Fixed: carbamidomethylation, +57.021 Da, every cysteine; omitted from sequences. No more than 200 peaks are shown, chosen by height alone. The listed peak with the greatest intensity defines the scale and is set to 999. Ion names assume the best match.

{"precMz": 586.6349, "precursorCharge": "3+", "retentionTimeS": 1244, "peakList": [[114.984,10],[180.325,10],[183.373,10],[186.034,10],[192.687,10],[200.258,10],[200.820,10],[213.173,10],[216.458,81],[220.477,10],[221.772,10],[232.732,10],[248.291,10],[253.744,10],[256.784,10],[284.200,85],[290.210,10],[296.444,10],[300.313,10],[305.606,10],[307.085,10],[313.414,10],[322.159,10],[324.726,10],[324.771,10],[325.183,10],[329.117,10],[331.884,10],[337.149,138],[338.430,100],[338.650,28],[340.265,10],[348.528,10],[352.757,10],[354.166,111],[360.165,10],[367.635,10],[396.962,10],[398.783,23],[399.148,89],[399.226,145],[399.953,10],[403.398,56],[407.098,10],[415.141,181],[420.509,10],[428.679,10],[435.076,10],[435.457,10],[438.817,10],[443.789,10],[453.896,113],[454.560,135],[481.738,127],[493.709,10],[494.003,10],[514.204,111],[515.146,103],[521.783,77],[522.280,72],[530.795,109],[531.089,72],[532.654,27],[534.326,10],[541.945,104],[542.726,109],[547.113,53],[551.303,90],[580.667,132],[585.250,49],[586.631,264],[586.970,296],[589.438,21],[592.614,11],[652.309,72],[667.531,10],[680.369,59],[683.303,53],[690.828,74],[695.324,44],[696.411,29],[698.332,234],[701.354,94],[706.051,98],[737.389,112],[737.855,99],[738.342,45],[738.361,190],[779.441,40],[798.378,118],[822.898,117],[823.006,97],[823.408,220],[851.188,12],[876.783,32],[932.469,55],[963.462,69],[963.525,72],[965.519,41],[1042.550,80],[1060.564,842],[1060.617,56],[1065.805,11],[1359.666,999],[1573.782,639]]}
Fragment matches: 680.369 y(5); 779.441 y(6) +V; 963.525 y(8) +PS; 1060.564 y(9) +P; 530.795 y(9)^2; 1359.666 y(12) +PSD; 737.855 y(13)^2 +D; 1573.782 y(14) +V; 822.898 y(15)^2 +A; 284.200 b(3) +IAV; 399.226 b(4) +D; 698.332 b(7) +PSD; 1042.550 y(9)-18; 521.783 y(9)-18^2; 522.280 y(9)-18^2 isotope
Interpretation: IAVDPSDPPSVEKFEK, probability 99%
PTMs: none | Calculated mass: 1756.8883 Da | Error: -3.1 ppm | Cleavages seen: 8 of 15 | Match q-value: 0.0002 | Measured neutral mass: 1756.883 Da | Order taken from the database: P5-D7, P9-S10, E12-K16

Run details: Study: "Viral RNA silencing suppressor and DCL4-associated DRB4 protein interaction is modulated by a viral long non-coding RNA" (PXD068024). Material from Nicotiana benthamiana was analysed. The study searches for host protein partners of the beet necrotic yellow vein virus silencing suppressor p14 in Nicotiana benthamiana leaves. Partners were captured by anti-Flag immunoprecipitation of transiently expressed Flag-p14 (against untagged p14) and by TurboID proximity labelling of TurboID-EYFP-p14 (against TurboID-EYFP), three biological replicates per construct, followed by LC-MS/MS. Conditions of this sample: material: leaf; treatment: TurboID-EYFP-p14 (bait); extract: streptavidin enrichment of biotinylated proteins; dose: 200 µM biotin; time: 40 h post-infiltration plus 6 h biotin; method: timsTOF Pro 2, DDA. The proteins were cleaved with trypsin.